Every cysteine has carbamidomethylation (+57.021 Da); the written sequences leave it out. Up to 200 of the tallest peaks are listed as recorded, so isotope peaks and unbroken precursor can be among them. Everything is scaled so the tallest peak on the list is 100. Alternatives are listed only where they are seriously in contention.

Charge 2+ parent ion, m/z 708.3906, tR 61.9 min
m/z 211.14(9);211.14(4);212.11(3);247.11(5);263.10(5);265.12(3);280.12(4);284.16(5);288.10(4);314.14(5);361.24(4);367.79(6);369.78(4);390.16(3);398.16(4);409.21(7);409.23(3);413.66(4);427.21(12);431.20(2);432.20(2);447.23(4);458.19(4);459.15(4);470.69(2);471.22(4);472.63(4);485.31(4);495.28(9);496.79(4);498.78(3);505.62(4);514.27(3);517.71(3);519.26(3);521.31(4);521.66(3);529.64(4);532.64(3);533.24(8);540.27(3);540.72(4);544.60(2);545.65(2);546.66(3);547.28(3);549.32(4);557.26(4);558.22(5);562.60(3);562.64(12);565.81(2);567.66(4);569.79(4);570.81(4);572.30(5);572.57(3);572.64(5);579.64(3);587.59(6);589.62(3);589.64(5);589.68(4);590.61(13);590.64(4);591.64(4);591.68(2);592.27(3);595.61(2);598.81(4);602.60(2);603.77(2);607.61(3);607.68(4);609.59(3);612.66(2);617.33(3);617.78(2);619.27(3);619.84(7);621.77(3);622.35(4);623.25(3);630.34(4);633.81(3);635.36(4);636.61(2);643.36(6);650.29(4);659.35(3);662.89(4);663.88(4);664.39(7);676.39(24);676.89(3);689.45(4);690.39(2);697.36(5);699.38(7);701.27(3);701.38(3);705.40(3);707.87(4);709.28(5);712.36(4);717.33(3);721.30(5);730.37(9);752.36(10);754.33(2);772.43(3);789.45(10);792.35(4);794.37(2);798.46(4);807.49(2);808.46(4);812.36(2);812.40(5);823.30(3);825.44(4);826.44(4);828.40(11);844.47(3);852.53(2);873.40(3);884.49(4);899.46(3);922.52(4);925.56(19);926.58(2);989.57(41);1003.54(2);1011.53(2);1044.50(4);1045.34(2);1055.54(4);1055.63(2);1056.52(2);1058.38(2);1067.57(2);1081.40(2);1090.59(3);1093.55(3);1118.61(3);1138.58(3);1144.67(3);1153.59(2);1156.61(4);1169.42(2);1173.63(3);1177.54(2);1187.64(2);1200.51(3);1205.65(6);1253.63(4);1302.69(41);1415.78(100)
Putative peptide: LPSEPGM[Oxidation]TLLTIK
Est. probability: 99%
Modifications: oxidation on M7 | Chemical formula: C63H110N14O20S | Calculated monoisotopic mass: 1414.7742 Da | Precursor mass error: -5.3 ppm | Bond coverage: 6 of 12 | Source protein: Axin interactor, dorsalization-associated protein (AIDA, E1BG08) | Order taken from the database: P5-L10, I12-K13
Assigned peaks: 211.14 = b2 | 361.24 = y3 | 409.21 = b4-H2O | 427.21 = b4 | 676.39 = precursor-CH4SO^2 | 676.89 = precursor-CH4SO^2 M+1 | 699.38 = precursor-H2O^2 | 925.56 = y9-CH4SO | 989.57 = y9 | 1055.54 = b10 | 1118.61 = y10 | 1138.58 = b11-H2O | 1156.61 = b11 | 1187.64 = y11-H2O | 1205.65 = y11 | 1302.69 = y12 | 1415.78 = precursor

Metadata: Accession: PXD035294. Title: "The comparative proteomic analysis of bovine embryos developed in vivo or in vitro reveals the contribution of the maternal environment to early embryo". In terms of species, the sample is from Bos taurus. Proteolysis: trypsin. The data come from timsTOF.